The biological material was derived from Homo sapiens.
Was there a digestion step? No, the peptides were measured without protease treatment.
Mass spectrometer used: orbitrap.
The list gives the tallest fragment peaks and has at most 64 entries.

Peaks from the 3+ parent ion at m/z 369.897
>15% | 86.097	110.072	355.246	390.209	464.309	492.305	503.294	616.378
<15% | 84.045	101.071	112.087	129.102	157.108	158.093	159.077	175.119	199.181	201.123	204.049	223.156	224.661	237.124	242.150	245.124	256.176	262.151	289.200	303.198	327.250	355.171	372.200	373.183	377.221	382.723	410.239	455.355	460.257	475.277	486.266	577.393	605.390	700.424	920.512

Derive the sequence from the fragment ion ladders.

The 3+ precursor ion, m/z 369.897, has neutral mass 1106.669 Da.

Reading the y ions from the C-terminus, with water plus a proton (19.018) as the start:
y1 175.119: +156.101 = R
y2 262.151: +87.032 = S
y3 390.209: +128.058 = Q
y4 503.294: +113.085 = L/I
y5 616.378: +113.084 = L/I
MH+ - last y ion: 491.30 = a gap, left open

b series (read from the N-terminus; start 1.007, a proton):
b2 256.176: +255.169 = possibly R + V (order not shown)
b3 355.246: +99.070 = V
b4 492.305: +137.059 = H
b5 605.390: +113.085 = L/I

Putting the steps together: [gap 255.169]VHLLQSR. This is not a full sequence. I and L are not distinguished.

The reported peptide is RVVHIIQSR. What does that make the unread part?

255.169 Da is RV, whose residues add up to 255.170.
Peptide mass: 1106.667 Da (calculated).

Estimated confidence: secure, 99%
Identified fragments: 84.05 -> imm. Q-NH3, 86.10 -> imm. L/I, 101.07 -> imm. Q, 110.07 -> imm. H, 112.09 -> imm. R-NH3, 157.11 -> y1-H2O, 158.09 -> y1-NH3, 175.12 -> y1, 242.15 -> internal IQ, 245.12 -> y2-NH3, 256.18 -> b2, 262.15 -> y2, 303.20 -> b5++, 327.25 -> a3, 355.25 -> b3, 372.20 -> y3-H2O, 373.18 -> y3-NH3, 377.22 -> y6++, 390.21 -> y3, 464.31 -> a4, 475.28 -> b4-NH3, 486.27 -> y4-NH3, 492.31 -> b4, 503.29 -> y4, 577.39 -> a5, 605.39 -> b5, 616.38 -> y5